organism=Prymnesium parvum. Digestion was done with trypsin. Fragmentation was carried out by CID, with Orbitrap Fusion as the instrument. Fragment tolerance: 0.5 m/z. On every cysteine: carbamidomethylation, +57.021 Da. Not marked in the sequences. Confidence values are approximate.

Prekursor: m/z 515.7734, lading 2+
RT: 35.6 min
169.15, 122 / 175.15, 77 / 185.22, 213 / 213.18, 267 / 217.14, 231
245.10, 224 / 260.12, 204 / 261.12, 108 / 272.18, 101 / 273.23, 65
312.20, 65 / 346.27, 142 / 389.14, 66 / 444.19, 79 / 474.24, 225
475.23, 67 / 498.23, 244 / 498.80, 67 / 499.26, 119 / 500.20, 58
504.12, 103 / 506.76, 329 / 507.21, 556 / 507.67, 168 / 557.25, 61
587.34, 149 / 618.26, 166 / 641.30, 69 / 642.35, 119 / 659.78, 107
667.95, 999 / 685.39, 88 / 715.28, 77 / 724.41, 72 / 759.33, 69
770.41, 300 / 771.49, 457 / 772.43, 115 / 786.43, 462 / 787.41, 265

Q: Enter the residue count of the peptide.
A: It contains 9 residues.

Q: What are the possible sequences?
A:
1) IMAQLQNGR (99%)

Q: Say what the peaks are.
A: 175.15 -> y1, 346.27 -> y3, 474.24 -> y4, 587.34 -> y5, 715.28 -> y6, 786.43 -> y7, 245.10 -> b2, 444.19 -> b4, 557.25 -> b5, 685.39 -> b6, 217.14 -> a2, 507.21 -> p-H2O^2, 475.23 -> y4 iso1, 787.41 -> y7 iso1

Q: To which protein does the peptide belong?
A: PDZ domain-containing protein (AB1Y20_018015, A0AB34JNM7), residues 256 to 264.

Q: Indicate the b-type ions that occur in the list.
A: b2, b4, b5 and b6.

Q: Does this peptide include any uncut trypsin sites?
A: Missed cleavages: none.